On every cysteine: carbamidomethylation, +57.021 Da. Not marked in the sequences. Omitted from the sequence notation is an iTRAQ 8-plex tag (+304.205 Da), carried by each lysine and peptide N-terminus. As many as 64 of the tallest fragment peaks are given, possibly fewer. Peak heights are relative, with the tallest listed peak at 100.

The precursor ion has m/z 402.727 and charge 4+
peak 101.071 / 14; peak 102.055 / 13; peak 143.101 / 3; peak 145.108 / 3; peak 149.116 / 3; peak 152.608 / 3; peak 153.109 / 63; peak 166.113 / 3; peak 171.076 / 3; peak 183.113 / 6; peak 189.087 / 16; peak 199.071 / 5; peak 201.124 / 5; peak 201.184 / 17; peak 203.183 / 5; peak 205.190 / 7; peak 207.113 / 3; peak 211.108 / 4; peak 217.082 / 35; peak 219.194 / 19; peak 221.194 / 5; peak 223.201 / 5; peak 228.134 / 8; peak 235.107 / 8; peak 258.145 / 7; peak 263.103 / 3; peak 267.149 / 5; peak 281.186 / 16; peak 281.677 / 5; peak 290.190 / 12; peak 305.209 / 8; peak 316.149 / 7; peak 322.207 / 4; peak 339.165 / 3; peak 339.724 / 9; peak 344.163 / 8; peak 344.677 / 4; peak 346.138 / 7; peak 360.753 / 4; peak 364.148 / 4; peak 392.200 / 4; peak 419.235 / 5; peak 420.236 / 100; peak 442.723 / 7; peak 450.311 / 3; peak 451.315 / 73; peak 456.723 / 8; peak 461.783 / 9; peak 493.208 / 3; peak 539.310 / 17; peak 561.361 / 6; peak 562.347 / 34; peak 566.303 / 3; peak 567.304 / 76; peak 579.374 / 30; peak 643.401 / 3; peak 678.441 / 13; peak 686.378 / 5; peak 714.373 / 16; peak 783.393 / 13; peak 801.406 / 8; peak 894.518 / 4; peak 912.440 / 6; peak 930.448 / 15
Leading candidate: DFFSEVQK, probability 99%
Formula: C60[13C]14H114N16[15N]2O21
Theoretical neutral mass: 1606.8816 Da
Explained intensity: 69%
Bond coverage: 7 of 7
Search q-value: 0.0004
Protein: Transketolase (PTTT1_LOCUS46362, A0A8J9SVE5)
Species: Phaeodactylum tricornutum
Precursor neutral mass: 1606.879 Da
Residues the ladder does not order: none
Interpreted peaks: 451.315 -> y1+ +K, 579.374 -> y2+ +Q, 290.190 -> y2++, 678.441 -> y3+ +V, 339.724 -> y3++, 894.518 -> y5+ +SE, 420.236 -> b1+ +D, 567.304 -> b2+ +F, 714.373 -> b3+ +F, 801.406 -> b4+ +S, 930.448 -> b5+ +E, 561.361 -> y2-H2O+, 562.347 -> y2-NH3+, 281.677 -> y2-NH3++, 783.393 -> b4-H2O+, 912.440 -> b5-H2O+, 539.310 -> a2+, 686.378 -> a3+, 189.087 -> int SE-CO, 199.071 -> int SE-H2O, 207.113 -> int FS-CO, 217.082 -> int SE, 228.134 -> int VQ, 235.107 -> int FS, 316.149 -> int SEV, 346.138 -> int FSE-H2O, 364.148 -> int FSE, 101.071 -> Q immonium, 102.055 -> E immonium, 305.209 -> cleaved tag

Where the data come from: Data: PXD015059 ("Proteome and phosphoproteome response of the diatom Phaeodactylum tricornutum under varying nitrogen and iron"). The sample comes from Phaeodactylum tricornutum. Recorded for this sample: material: cells. Cleaved with trypsin. Which instrument? LTQ Orbitrap Velos.